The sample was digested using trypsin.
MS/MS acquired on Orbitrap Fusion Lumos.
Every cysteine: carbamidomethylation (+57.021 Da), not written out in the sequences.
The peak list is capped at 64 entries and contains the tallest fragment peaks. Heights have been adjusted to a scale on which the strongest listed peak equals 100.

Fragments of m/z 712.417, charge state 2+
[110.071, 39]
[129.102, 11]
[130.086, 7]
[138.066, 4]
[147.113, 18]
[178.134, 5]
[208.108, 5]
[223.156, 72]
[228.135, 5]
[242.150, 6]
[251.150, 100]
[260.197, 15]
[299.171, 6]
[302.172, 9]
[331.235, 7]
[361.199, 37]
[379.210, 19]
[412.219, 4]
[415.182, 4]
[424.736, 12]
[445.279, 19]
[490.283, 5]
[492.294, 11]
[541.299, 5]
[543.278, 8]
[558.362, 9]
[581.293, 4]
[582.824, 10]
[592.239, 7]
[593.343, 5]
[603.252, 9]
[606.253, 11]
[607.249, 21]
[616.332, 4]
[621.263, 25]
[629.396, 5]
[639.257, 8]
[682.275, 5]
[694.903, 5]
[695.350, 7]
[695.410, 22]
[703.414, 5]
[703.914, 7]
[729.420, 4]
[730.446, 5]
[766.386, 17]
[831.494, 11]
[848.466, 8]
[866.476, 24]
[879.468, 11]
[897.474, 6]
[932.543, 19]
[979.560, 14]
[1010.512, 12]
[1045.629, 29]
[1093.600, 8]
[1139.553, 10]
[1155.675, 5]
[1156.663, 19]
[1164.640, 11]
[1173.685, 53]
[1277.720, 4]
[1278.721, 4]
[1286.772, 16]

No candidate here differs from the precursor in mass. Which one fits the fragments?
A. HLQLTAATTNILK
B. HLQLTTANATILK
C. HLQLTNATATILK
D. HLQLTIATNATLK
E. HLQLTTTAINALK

Option E.

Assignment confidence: 0.99
Fragment matches:
251.15  b2
223.16  a2
1173.69  y11
110.07  H immonium
361.20  b3-H2O
1045.63  y10
866.48  b8
445.28  y4
379.21  b3
1156.66  y11-NH3
932.54  y9
147.11  y1
1286.77  y12
260.20  y2
979.56  b9
424.74  b8-H2O++
831.49  y8
129.10  y1-H2O
492.29  b4
1164.64  b11
582.82  b11++
558.36  y5
848.47  b8-H2O
1093.60  b10
703.91  parent-H2O++ isotope
130.09  y1-NH3
331.24  y3
242.15  int. LQ
299.17  int. AIN
490.28  b9++
730.45  y7
629.40  y6
228.14  int. IN
593.34  b5
703.41  parent-H2O++
1155.68  y11-H2O
1278.72  b12 isotope
1277.72  b12